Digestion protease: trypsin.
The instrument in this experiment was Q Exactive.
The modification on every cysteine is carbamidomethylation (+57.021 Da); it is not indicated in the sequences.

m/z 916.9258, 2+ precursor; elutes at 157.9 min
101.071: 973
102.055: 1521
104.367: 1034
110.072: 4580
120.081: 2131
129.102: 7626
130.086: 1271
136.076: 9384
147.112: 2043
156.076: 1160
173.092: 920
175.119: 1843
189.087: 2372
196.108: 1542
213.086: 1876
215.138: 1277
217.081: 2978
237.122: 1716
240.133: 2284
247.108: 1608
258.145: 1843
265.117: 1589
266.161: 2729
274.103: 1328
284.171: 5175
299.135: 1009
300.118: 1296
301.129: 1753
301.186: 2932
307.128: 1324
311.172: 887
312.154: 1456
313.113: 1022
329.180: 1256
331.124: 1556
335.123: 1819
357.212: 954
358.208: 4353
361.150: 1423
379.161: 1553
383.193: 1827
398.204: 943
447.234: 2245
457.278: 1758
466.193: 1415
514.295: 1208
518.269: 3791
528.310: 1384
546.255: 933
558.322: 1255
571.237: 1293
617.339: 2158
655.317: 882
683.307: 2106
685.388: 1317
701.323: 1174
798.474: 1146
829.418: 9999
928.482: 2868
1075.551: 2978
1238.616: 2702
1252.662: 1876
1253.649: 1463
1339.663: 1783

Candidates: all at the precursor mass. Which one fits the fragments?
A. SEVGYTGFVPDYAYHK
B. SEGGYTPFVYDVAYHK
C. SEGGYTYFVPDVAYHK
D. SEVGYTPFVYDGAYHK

Answer: C, SEGGYTYFVPDVAYHK. Count of matched b and y ions: 5 for A, 10 for B, 13 for C and 5 for D.

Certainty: almost certain, 99%
Peak annotations:
* 829.418 = y7
* 136.076 = Y immonium
* 129.102 = y1-H2O
* 284.171 = y2
* 110.072 = H immonium
* 518.269 = y4
* 217.081 = b2
* 1075.551 = y9
* 928.482 = y8
* 266.161 = y2-H2O
* 1238.616 = y10
* 189.087 = a2
* 447.234 = y3
* 617.339 = y5
* 120.081 = F immonium
* 147.112 = y1
* 213.086 = internal PD
* 383.193 = internal PDVA
* 1339.663 = y11
* 301.129 = internal YH
* 237.122 = internal YT-CO
* 247.108 = internal YT-H2O
* 265.117 = internal YT
* 331.124 = b4
* 379.161 = internal GGYT
* 102.055 = E immonium
* 312.154 = internal VPD
* 274.103 = b3
* 130.086 = y1-NH3
* 313.113 = b4-H2O
* 546.255 = internal PDVAY